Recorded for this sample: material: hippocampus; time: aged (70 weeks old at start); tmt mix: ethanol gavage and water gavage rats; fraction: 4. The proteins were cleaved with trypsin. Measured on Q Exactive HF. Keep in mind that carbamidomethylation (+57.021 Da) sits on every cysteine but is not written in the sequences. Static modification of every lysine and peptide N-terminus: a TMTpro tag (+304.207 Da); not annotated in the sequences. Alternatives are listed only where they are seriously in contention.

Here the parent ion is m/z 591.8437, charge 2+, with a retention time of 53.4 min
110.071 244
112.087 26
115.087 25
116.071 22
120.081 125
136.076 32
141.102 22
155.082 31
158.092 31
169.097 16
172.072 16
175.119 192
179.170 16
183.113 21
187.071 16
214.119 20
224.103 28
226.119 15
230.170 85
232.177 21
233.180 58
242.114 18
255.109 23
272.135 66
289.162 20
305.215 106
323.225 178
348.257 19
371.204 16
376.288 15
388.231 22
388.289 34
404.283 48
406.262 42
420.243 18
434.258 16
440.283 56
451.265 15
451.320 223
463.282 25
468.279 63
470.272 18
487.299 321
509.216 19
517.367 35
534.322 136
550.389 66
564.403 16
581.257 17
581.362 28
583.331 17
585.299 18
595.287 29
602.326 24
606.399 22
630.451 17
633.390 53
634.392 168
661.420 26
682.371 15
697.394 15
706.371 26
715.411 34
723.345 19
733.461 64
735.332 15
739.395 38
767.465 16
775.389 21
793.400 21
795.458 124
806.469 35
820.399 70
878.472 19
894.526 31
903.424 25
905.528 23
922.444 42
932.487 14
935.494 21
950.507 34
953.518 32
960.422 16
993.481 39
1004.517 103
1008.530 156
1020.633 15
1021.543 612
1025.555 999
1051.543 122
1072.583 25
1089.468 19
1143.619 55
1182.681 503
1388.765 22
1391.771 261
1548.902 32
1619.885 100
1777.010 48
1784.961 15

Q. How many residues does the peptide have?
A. Residues: 7.

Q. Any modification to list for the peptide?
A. No reportable modification.

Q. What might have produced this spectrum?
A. YLDVVNR
Conf.: 99%

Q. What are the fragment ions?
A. immonium R-NH3 112.087, immonium Y 136.076, y(1)-NH3 158.092, y(1) 175.119, y(2)-NH3 272.135, y(2) 289.162, intact tag 305.215, y(3)-NH3 371.204, y(3) 388.231, a(1) 440.283, b(1) 468.279, y(4)-NH3 470.272, y(4) 487.299, b(2) 581.362, p-NH3(2+) 583.331, y(5)-NH3 585.299, y(5) 602.326, y(6)-H2O 697.394, y(6) 715.411, a(4) 767.465, b(4) 795.458, b(5) 894.526, p 1182.681

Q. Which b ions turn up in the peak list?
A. b1, b2, b4 and b5.